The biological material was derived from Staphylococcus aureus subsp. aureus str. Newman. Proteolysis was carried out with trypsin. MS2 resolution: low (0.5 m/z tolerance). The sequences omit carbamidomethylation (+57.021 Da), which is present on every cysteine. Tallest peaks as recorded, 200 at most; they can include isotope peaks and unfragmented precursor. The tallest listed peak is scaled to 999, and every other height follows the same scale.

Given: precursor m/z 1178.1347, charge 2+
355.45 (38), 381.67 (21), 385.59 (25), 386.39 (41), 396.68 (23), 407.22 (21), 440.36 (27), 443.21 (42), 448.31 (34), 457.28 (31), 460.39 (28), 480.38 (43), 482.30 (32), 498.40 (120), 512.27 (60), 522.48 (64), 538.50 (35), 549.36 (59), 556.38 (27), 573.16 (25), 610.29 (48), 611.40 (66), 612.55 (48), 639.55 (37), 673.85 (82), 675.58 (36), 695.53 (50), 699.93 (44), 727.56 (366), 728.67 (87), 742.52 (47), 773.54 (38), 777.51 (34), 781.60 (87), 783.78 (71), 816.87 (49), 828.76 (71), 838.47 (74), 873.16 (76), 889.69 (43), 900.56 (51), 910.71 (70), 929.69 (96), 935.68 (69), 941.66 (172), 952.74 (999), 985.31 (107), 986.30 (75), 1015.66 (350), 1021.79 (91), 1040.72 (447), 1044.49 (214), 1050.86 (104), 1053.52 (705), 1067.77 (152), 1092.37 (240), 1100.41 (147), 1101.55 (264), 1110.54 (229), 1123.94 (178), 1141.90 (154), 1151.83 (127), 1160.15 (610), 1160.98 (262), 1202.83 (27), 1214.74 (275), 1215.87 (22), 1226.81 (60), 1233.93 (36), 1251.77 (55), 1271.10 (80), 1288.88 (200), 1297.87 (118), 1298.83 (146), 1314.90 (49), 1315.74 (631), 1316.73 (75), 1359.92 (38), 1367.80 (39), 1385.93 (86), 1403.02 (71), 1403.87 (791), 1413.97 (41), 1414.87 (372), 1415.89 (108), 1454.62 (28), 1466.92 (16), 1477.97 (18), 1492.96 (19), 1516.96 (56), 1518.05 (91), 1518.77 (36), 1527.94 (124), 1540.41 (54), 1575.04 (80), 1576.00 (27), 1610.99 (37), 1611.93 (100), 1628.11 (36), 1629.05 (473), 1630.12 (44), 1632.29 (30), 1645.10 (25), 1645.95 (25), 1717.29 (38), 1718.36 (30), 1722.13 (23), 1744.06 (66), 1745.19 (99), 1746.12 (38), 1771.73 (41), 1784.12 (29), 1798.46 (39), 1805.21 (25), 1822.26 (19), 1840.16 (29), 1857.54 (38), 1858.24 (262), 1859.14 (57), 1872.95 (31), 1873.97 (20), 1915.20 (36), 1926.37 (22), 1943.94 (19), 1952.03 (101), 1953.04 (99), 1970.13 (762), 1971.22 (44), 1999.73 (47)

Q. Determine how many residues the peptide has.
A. Its length is 22 residues.

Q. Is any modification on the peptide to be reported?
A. Yes, modified as follows: a heavy SILAC label on K1, a heavy SILAC label on K3 and a heavy SILAC label on K22.

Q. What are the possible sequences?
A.
  K(+8)LK(+8)PEDTIVTFDNGGIIGDGNK(+8), probability 0.99

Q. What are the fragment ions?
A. 386.39 b3, 480.38 y5-18, 498.40 y5, 611.40 y6, 727.56 b6, 728.67 b6 iso1, 781.60 y8, 828.76 b7, 838.47 y9, 929.69 b17(2+), 935.68 y10-17, 941.66 b8, 952.74 y10, 1015.66 b19(2+), 1040.72 b9, 1044.49 b20(2+) or y20-18(2+), 1053.52 y20(2+), 1067.77 y11, 1101.55 b21(2+) or y21-18(2+), 1110.54 y21(2+), 1123.94 b10-18, 1141.90 b10, 1214.74 y12, 1215.87 y12 iso1, 1288.88 b11, 1297.87 y13-18, 1298.83 y13-17, 1315.74 y13, 1316.73 y13 iso1, 1385.93 b12-18, 1403.87 b12, 1414.87 y14, 1415.89 y14 iso1, 1518.05 b13, 1527.94 y15, 1575.04 b14, 1576.00 b14 iso1, 1610.99 y16-18, 1611.93 y16-17, 1629.05 y16, 1630.12 y16 iso1, 1744.06 y17, 1745.19 b16, 1746.12 b16 iso1, 1840.16 b17-18, 1858.24 b17, 1859.14 b17 iso1, 1872.95 y18, 1873.97 y18 iso1, 1915.20 b18, 1952.03 y19-18, 1953.04 y19-18 iso1, 1970.13 y19, 1971.22 y19 iso1